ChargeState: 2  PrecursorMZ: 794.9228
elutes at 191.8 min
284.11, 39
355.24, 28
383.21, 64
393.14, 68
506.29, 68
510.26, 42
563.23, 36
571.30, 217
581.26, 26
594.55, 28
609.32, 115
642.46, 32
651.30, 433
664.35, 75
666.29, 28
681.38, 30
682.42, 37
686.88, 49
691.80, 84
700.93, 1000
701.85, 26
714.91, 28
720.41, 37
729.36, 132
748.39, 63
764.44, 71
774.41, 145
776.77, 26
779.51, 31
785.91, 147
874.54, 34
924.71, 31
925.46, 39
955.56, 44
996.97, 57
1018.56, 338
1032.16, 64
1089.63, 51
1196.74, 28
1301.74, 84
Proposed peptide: (tmt)-YLGTQPEPDAVGL
Probability: 0.99
Modified residues: a TMT 6/10/11-plex tag on the N-terminus
Calculated mass: 1587.8347 Da
Intensity explained: 35%
From protein: Thiosulfate sulfurtransferase (Tst, P24329)
Organism: Rattus norvegicus
Measured neutral mass: 1587.831 Da
Specificity: one end was not made by the enzyme
Order not shown by the fragments: Q5-E7, P8-A10, V11-L13
Assignments:
  393.14 b1
  506.29 b2
  563.23 b3
  571.30 y6
  664.35 b4
  682.42 y7-H2O
  764.44 a5
  774.41 b5-H2O
  779.51 y8-H2O
  785.91 precursor-H2O^2+
  925.46 y9
  1018.56 b7
  1196.74 y12
  1301.74 b10

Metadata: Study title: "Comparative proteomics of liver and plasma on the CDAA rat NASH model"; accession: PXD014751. Sample organism: Rattus norvegicus. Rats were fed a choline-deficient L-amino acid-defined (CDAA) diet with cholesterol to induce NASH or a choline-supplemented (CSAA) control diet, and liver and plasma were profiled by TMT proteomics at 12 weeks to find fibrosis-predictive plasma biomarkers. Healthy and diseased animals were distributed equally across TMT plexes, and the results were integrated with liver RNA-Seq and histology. Sample conditions: strain: Han Wistar (RjHan:WI); time: 12 weeks on diet; diet: CDAA and CSAA animals mixed in one TMT plex. The digesting enzyme was trypsin. The mass spectrometer used was Orbitrap Fusion Lumos, with CID as the fragmentation method. MS2 resolution: low (0.5 m/z tolerance).